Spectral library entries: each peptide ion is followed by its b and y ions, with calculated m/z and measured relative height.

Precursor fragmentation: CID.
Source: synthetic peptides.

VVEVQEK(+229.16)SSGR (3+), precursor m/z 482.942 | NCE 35
175.119:40 y1,
199.144:80 b2,
319.172:20 y3,
328.187:40 b3,
382.235:50 y5++,
406.204:90 y4,
427.255:40 b4,
446.756:120 y6++,
510.785:130 y7++,
521.311:50 b7++,
555.314:30 b5,
560.320:210 y8++,
564.827:20 b8++,
608.343:10 b9++,
624.841:999 y9++,
636.854:50 b10++,
674.375:90 y10++,
684.356:20 b6

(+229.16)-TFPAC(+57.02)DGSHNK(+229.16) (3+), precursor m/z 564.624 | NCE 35
245.663:50 y2++,
314.192:599 y3++,
331.218:70 b1,
357.708:100 y4++,
376.276:410 y1,
386.219:759 y5++,
443.733:130 y6++,
478.286:280 b2,
490.319:999 y2,
523.748:90 y7++,
559.267:20 y8++,
601.777:190 b9++,
607.793:170 y9++,
627.378:240 y3,
646.376:270 b4,
658.798:320 b10++,
681.327:120 y10++,
714.410:50 y4,
771.431:70 y5,
806.407:70 b5,
886.458:50 y6,
921.434:649 b6,
978.455:90 b7,
1046.489:20 y7,
1065.487:220 b8

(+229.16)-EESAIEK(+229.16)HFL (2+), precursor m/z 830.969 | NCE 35
359.213:90 b1,
416.229:40 y3,
488.255:140 b2,
575.287:80 b3,
587.345:20 y8++,
623.358:210 b7++,
646.325:170 b4,
651.866:20 y9++,
691.888:999 b8++,
759.409:180 b5,
765.422:509 b9++,
773.487:280 y4,
888.451:260 b6,
902.530:160 y5,
1015.614:100 y6,
1086.651:70 y7,
1173.683:150 y8,
1245.709:90 b7,
1302.725:80 y9

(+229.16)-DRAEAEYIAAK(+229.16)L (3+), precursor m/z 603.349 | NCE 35
251.153:15 b2++,
345.197:154 b1,
351.193:138 b4++,
372.763:46 y5++,
386.711:108 b5++,
451.232:584 b6++,
454.294:31 y6++,
489.360:354 y2,
501.298:31 b2,
518.816:200 y7++,
532.764:999 b7++,
554.334:15 y8++,
560.397:738 y3,
572.335:15 b3,
589.306:799 b8++,
618.855:31 y9++,
624.825:753 b9++,
631.434:937 y4,
654.374:15 y10++,
660.343:338 b10++,
701.378:31 b4,
732.425:461 y11++,
744.518:200 y5,
772.415:31 b5,
838.972:31 b11++,
901.458:108 b6,
907.581:138 y6,
1036.624:31 y7,
1064.521:184 b7,
1107.661:31 y8,
1177.605:46 b8

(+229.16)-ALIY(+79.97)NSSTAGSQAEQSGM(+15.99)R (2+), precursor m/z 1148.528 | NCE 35
379.176:40 y3,
414.291:420 b2,
466.208:120 y4,
527.375:480 b3,
594.266:170 y5,
663.291:10 y13++,
706.807:10 y14++,
723.309:140 y6,
763.829:20 y15++,
770.405:320 b4,
794.346:220 y7,
884.448:480 b5,
885.343:150 y16++,
922.405:549 y8,
941.885:40 y17++,
971.480:240 b6,
998.427:30 y18++,
1009.437:210 y9,
1058.512:999 b7,
1066.458:839 y10,
1137.495:220 y11,
1159.560:50 b8,
1230.597:250 b9,
1238.543:230 y12,
1287.618:220 b10,
1325.575:260 y13,
1374.650:40 b11,
1412.607:240 y14,
1502.709:210 b12,
1526.650:220 y15,
1573.746:190 b13,
1702.789:350 b14,
1769.680:230 y16,
1830.847:190 b15,
1882.764:150 y17,
1917.879:30 b16,
1974.901:30 b17,
1995.848:110 y18

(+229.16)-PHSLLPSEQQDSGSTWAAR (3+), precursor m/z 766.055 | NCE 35
246.156:51 y2,
276.161:34 b3++,
317.193:102 y3,
332.703:85 b4++,
389.245:102 b5++,
437.771:34 b6++,
464.282:85 b2,
475.720:34 y9++,
481.287:51 b7++,
503.272:119 y4,
539.749:34 y10++,
545.808:51 b8++,
551.314:68 b3,
603.779:85 y11++,
604.320:152 y5,
609.838:406 b9++,
664.398:372 b4,
668.300:51 y12++,
673.867:559 b10++,
691.352:220 y6,
711.816:237 y13++,
731.380:390 b11++,
748.374:796 y7,
774.896:34 b12++,
777.482:999 b5,
803.407:203 b13++,
816.884:186 y15++,
835.406:372 y8,
846.923:102 b14++,
873.426:102 y16++,
874.535:85 b6,
897.447:102 b15++,
916.942:34 y17++,
950.433:491 y9,
961.567:152 b7,
985.472:85 y18++,
990.487:85 b16++,
1026.005:135 b17++,
1061.524:271 b18++,
1078.491:254 y10,
1090.609:169 b8,
1206.550:102 y11,
1218.668:51 b9,
1335.592:17 y12,
1422.624:17 y13,
1519.677:51 y14

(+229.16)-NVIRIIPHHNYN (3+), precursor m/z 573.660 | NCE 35
296.124:29 y2,
356.737:86 b4++,
410.167:14 y3,
413.279:71 b5++,
443.282:57 b2,
469.821:328 b6++,
518.347:100 b7++,
547.226:128 y4,
556.366:128 b3,
586.877:999 b8++,
655.406:500 b9++,
688.383:14 y11++,
712.467:214 b4,
781.338:114 y6,
793.959:57 b11++,
938.635:29 b6,
1172.747:14 b8

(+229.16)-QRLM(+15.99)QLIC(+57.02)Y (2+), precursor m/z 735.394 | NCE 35
342.112:320 y2,
358.229:30 b1,
451.758:70 b5++,
455.196:50 y3,
508.300:220 b6++,
514.330:50 b2,
556.783:20 y8++,
564.842:589 b7++,
568.280:30 y4,
627.414:50 b3,
644.857:999 b8++,
696.339:20 y5,
774.449:50 b4,
843.374:10 y6,
902.508:50 b5,
1015.592:160 b6,
1112.559:40 y8,
1128.676:430 b7

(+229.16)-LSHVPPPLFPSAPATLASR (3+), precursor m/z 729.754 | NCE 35
333.188:10 y3,
382.237:20 b5++,
430.286:10 b2,
485.769:60 y10++,
535.832:40 b8++,
559.304:50 y11++,
567.345:60 b3,
609.366:210 b9++,
657.892:10 b10++,
664.372:20 y13++,
666.414:529 b4,
701.408:20 b11++,
712.898:60 y14++,
715.410:100 y7,
761.425:999 y15++,
763.466:20 b5,
786.447:10 y8,
810.959:20 y16++,
873.479:20 y9,
970.532:210 y10,
1070.656:20 b8,
1117.600:30 y11,
1217.724:40 b9,
1327.737:10 y13

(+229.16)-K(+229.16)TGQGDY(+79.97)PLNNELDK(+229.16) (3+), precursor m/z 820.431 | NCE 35
294.218:30 b1++,
344.742:30 b2++,
373.252:20 b3++,
376.276:400 y1,
424.240:10 y5++,
437.282:120 b4++,
465.792:70 b5++,
491.303:180 y2,
523.306:999 b6++,
586.330:160 y8++,
587.428:90 b1,
604.387:320 y3,
644.821:340 b7++,
688.476:20 b2,
693.347:60 b8++,
707.844:20 y9++,
733.429:130 y4,
745.497:60 b3,
749.889:160 b9++,
765.358:10 y10++,
793.869:659 y11++,
806.910:190 b10++,
847.472:190 y5,
863.932:130 b11++,
873.556:70 b4,
928.453:300 b12++,
930.577:30 b5,
936.933:10 y14++,
961.515:220 y6,
984.995:160 b13++,
1042.509:420 b14++,
1045.604:150 b6,
1074.599:50 y7,
1171.652:250 y8,
1288.634:140 b7,
1414.682:160 y9,
1498.771:10 b9,
1529.709:10 y10,
1586.730:30 y11

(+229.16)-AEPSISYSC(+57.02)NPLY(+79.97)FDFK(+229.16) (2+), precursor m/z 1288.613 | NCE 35
376.276:60 y1,
430.250:210 b2,
523.344:400 y2,
614.335:100 b4,
638.371:100 y3,
676.828:20 y8++,
727.419:160 b5,
756.843:30 y9++,
785.440:190 y4,
800.359:30 y10++,
814.451:120 b6,
881.891:50 y11++,
925.407:50 y12++,
977.514:160 b7,
981.949:20 y13++,
1025.465:100 y14++,
1028.469:180 y5,
1064.546:130 b8,
1073.992:100 y15++,
1138.513:60 y16++,
1141.553:180 y6,
1224.577:779 b9,
1238.606:999 y7,
1338.620:330 b10,
1352.649:100 y8,
1435.672:40 b11,
1512.680:30 y9,
1548.757:90 b12,
1599.712:200 y10,
1762.775:100 y11,
1791.786:110 b13,
1849.807:140 y12,
1938.855:60 b14,
1962.891:30 y13